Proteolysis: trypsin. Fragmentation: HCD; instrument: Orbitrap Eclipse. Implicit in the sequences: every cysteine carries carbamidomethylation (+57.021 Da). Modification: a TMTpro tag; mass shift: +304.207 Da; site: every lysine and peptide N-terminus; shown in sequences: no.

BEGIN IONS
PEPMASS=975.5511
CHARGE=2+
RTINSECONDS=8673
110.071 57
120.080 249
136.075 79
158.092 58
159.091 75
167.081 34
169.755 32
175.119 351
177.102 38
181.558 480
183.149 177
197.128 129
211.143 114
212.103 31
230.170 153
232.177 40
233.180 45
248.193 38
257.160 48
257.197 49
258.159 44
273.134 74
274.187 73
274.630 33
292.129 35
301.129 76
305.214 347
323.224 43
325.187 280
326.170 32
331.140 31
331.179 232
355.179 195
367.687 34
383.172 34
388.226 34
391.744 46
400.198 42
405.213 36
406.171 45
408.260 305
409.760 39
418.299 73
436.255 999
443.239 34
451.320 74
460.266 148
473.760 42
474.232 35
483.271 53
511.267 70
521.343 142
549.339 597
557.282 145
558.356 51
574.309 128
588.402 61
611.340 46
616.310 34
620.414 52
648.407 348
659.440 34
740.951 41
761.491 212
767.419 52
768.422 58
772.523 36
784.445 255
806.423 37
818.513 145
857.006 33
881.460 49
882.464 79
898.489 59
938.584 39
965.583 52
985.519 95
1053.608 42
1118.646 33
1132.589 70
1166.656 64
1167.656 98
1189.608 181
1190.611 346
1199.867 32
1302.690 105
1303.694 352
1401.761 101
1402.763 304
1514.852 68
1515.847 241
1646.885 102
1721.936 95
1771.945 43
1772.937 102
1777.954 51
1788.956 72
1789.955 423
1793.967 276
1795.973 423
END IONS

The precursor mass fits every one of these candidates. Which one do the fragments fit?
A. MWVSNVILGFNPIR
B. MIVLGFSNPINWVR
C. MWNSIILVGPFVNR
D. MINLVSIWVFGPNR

Option B: MIVLGFSNPINWVR. Tally of matched b and y ions: 3 for A, 19 for B, 4 for C and 6 for D.

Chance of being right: 99%
Identified fragments: 120.080 F immonium | 158.092 y1-NH3 | 159.091 W immonium | 175.119 y1 | 183.149 int(PI-CO) | 211.143 int(PI) | 212.103 int(NP) | 257.160 y2-NH3 | 273.134 int(NW-CO) | 274.187 y2 | 292.129 int(GFS) | 301.129 int(NW) | 305.214 whole tag | 325.187 int(NPI) | 400.198 int(NWV) | 405.213 int(LGFS) | 406.171 int(GFSN) | 408.260 a1 | 436.255 b1 | 443.239 y3-NH3 | 460.266 y3 | 511.267 int(PINW) | 521.343 a2 | 549.339 b2 | 557.282 y4-NH3 | 574.309 y4 | 620.414 a3 | 648.407 b3 | 761.491 b4 | 767.419 y6-NH3 | 784.445 y6 | 818.513 b5 | 881.460 y7-NH3 | 898.489 y7 | 965.583 b6 | 985.519 y8 | 1132.589 y9 | 1166.656 b8 | 1189.608 y10 | 1302.690 y11 | 1401.761 y12 | 1514.852 y13